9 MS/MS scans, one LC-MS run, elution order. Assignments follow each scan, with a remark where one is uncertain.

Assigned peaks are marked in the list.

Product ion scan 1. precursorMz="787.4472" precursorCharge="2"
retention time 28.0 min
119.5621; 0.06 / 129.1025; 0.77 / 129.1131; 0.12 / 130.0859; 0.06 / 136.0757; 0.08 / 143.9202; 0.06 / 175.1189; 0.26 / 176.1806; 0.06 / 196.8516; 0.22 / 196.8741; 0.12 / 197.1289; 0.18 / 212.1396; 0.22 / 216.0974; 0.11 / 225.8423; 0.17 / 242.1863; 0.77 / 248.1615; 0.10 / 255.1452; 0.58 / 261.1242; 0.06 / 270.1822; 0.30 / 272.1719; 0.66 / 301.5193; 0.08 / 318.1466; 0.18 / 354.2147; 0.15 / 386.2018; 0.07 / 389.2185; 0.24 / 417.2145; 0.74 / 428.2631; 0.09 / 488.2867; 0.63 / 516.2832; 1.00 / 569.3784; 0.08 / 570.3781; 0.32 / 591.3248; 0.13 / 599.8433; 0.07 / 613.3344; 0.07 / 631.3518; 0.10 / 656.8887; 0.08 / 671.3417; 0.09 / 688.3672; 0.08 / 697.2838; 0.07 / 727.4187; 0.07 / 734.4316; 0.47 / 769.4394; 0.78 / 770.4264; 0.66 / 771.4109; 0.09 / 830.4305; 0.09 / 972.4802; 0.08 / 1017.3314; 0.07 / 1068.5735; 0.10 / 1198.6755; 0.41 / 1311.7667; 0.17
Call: no confident match

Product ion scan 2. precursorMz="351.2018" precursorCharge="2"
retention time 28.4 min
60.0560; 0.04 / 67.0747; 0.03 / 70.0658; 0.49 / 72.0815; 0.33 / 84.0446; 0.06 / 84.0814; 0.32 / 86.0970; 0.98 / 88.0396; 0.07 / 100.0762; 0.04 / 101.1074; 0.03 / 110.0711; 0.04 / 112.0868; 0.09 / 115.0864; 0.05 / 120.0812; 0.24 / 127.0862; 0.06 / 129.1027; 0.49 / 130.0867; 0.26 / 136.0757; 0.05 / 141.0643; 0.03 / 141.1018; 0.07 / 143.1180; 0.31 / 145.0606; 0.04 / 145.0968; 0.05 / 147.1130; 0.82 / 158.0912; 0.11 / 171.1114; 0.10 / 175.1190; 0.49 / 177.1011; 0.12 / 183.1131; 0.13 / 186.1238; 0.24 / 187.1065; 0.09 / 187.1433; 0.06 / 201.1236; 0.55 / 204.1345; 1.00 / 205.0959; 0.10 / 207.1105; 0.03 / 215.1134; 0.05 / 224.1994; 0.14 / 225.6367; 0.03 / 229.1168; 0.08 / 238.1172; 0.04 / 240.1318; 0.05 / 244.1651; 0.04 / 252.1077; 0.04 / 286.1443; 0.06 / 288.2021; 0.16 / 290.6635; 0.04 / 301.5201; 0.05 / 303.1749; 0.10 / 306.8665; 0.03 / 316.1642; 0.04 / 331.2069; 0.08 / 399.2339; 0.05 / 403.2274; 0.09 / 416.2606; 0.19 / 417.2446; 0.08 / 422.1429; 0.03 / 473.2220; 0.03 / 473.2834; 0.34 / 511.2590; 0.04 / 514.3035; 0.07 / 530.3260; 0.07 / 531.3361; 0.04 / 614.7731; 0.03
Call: unassigned

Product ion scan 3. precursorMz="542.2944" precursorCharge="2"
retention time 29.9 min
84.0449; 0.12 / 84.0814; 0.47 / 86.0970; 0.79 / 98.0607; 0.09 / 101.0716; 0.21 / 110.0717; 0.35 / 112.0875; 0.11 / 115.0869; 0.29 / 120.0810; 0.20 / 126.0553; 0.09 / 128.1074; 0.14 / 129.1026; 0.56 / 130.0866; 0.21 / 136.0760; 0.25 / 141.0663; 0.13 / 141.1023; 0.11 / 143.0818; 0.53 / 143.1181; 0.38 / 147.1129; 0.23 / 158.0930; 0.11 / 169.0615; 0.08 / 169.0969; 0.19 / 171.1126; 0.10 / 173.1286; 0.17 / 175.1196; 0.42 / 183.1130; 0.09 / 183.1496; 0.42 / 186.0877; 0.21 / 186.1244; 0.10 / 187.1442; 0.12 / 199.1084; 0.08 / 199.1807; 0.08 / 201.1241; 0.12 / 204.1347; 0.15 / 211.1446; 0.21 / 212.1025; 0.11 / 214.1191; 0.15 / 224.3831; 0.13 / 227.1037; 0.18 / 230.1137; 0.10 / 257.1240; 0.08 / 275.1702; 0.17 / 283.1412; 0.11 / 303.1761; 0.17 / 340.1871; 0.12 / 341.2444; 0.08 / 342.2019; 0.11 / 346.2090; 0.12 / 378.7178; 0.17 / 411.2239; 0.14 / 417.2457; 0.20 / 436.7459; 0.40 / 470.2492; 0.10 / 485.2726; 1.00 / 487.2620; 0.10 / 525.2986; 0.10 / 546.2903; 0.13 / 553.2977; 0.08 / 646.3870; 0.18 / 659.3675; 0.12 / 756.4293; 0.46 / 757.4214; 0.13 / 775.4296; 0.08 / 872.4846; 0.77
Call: no reliable match

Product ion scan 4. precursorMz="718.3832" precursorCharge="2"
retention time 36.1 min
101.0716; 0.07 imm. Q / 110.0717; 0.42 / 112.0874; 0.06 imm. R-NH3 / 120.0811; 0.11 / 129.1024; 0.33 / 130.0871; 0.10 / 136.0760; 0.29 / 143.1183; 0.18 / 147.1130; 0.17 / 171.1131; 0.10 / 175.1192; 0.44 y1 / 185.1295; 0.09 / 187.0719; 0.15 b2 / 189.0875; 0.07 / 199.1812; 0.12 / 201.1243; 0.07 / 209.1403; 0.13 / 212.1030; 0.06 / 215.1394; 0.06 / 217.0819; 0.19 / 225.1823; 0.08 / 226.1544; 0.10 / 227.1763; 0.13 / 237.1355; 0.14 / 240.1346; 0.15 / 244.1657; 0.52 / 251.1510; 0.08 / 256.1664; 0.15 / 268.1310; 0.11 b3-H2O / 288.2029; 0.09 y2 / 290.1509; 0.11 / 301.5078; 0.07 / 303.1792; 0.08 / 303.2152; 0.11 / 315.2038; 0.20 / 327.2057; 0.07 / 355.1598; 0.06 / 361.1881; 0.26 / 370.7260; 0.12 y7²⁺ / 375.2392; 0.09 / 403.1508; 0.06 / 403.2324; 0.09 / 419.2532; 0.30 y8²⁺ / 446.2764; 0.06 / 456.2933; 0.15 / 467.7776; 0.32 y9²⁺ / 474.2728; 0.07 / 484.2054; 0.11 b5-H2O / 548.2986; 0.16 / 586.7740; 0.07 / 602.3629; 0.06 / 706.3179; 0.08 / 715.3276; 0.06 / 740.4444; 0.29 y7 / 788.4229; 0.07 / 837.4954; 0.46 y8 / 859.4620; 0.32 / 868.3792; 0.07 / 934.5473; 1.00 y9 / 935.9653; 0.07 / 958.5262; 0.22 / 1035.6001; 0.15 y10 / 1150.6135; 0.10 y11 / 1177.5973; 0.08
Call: EGVDTPPPGAQVLR
Probability correct: 0.99
Elemental formula: C62H102N18O21; Mass error: +3.6 ppm; Order not shown by the fragments: E1-G2, P8-V12

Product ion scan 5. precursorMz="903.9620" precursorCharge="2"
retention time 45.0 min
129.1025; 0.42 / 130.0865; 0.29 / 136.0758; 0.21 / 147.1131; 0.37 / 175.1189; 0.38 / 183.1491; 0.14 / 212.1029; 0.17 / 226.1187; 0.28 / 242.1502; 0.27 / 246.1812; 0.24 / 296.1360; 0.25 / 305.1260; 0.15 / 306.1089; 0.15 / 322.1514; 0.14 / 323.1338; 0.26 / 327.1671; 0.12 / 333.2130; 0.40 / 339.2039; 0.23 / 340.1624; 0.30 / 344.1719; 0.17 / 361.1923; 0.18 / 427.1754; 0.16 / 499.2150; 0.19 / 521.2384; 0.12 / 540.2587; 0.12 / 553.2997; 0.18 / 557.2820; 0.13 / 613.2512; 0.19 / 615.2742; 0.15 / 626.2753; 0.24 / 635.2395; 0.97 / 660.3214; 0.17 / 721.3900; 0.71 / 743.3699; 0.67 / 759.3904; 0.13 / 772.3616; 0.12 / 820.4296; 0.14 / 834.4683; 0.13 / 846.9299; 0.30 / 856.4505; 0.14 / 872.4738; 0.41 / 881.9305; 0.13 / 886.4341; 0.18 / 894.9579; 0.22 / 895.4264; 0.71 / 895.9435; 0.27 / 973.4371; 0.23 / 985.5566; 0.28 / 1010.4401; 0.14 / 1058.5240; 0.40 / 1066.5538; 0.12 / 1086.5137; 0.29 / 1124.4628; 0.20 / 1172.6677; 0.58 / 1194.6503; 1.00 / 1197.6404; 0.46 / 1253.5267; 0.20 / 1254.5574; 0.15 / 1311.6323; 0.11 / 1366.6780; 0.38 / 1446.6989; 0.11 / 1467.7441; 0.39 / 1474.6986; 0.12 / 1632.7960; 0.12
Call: no confident match

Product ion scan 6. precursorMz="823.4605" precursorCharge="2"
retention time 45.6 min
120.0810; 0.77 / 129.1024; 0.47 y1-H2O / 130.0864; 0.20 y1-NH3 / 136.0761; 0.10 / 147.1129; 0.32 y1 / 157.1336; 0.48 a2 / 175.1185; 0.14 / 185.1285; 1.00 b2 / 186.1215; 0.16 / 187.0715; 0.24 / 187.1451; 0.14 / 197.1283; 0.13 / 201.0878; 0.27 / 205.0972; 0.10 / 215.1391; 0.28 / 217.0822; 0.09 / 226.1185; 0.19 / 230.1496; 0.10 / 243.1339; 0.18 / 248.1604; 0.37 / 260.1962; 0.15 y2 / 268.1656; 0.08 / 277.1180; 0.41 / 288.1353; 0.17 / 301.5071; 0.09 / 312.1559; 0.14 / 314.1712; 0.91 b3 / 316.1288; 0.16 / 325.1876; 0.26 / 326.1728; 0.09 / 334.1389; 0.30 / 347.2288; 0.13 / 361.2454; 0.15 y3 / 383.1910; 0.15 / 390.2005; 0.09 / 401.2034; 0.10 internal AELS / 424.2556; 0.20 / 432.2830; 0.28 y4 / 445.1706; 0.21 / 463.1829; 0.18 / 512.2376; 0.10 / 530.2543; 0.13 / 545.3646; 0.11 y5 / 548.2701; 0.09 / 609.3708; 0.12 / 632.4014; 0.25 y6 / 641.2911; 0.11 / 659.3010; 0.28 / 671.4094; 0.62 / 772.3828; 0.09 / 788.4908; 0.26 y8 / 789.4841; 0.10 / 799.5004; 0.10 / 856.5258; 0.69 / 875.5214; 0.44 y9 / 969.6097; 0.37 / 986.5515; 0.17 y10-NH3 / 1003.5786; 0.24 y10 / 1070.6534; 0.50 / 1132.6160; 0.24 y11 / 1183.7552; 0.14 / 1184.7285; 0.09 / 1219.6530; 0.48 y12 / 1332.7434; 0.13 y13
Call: LAELSEQSGVSIATIK
Probability correct: 0.90
Elemental formula: C71H124N18O26; Mass error: +7.9 ppm; Order not shown by the fragments: L1-A2, G9-V10
Probable co-eluting peptide: EGFELTIGKPQVVTK (2+, m/z 823.46): b2 187.07, y2 248.16, b3 334.14, y3 347.23, b4 463.18, y6 671.41, y7 799.50, y8 856.53, y9 969.61, y10 1070.65

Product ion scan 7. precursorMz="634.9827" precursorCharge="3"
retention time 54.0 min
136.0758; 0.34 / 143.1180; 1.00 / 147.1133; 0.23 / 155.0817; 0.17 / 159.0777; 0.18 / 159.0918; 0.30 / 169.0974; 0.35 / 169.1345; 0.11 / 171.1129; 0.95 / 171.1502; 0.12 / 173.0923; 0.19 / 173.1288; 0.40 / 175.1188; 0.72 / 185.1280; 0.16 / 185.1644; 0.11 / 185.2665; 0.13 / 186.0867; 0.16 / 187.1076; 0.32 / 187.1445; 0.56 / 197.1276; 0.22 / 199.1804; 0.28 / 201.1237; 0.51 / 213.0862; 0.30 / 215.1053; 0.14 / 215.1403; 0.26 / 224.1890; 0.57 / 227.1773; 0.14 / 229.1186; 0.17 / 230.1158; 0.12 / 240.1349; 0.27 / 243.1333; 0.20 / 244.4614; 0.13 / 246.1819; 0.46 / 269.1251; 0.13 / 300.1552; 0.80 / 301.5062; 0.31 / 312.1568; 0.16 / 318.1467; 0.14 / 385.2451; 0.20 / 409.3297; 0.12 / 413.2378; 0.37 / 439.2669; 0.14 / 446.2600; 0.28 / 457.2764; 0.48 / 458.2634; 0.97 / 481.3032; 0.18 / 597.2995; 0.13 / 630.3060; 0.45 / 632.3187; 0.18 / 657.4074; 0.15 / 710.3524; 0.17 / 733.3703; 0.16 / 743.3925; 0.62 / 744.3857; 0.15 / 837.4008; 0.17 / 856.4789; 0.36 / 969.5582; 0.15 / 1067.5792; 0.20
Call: no reliable match

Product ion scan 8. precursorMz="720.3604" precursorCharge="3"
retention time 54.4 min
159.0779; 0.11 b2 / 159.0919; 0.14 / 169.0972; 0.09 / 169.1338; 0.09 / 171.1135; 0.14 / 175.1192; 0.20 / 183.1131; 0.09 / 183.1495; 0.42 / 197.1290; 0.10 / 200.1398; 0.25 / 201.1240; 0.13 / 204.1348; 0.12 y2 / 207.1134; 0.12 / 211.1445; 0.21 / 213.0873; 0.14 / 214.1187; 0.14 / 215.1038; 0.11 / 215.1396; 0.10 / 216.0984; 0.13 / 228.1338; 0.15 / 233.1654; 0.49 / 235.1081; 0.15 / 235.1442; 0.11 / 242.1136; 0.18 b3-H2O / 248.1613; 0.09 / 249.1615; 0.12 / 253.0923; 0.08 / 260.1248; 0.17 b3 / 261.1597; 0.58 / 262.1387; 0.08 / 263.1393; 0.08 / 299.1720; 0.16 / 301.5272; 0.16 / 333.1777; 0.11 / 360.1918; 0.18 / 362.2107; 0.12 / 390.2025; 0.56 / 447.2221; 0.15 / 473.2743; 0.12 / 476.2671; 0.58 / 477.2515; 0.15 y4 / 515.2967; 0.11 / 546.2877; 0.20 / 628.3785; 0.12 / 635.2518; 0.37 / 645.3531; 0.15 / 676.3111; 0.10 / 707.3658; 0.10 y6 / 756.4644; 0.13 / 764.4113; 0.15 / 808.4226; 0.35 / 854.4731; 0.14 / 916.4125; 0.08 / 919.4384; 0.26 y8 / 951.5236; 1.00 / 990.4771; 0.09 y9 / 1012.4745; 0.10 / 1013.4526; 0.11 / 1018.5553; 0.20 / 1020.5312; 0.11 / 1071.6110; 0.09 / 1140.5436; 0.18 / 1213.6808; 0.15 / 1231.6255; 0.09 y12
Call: TGTLFAAEHAGIAPDVMC(cam)LGK
Probability correct: 0.90
Elemental formula: C94H151N25O29S2; Mass error: +2.0 ppm; Order not shown by the fragments: T1-G2, L4-H9, A10-I12, P14-D15, V16-M17, C18-L19, G20-K21

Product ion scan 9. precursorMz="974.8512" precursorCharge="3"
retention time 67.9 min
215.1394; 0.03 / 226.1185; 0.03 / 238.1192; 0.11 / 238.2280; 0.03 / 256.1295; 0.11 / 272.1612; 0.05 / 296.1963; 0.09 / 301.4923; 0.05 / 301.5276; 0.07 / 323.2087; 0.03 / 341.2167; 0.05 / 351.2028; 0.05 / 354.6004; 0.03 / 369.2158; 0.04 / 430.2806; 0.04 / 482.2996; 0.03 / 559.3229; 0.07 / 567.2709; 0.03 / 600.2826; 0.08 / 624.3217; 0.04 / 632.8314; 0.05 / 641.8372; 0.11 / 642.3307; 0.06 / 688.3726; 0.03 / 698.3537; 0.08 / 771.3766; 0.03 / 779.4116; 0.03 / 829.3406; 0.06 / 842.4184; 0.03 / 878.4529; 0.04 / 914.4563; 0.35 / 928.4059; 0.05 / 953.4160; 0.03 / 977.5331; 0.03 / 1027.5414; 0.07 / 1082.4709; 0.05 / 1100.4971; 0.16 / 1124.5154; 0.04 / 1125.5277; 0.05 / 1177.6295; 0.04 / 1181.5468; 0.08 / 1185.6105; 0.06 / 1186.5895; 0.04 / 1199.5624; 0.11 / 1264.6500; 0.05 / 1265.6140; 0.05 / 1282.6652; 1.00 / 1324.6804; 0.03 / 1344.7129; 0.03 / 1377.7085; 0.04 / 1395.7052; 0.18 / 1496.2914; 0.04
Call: not identified

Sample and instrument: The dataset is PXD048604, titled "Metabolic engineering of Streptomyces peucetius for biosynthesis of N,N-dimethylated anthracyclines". Source organism: Streptomyces peucetius subsp. caesius. Protease for the digest: trypsin. Fragment spectra were generated by HCD and measured on Q Exactive HF.